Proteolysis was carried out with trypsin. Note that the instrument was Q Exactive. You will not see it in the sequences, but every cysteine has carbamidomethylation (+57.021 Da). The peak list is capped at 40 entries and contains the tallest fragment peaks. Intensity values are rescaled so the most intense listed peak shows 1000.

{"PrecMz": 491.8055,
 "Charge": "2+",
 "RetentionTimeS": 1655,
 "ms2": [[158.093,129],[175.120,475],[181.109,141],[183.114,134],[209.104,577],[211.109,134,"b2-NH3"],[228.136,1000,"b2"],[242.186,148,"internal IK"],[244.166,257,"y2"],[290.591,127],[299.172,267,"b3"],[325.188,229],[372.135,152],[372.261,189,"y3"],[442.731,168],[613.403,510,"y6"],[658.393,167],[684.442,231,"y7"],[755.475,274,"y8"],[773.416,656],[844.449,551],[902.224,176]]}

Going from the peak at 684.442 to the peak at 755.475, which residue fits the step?
The gap is 71.033, which matches alanine (A), residue mass 71.037.

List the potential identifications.
LNAAGAIKPK - 0.99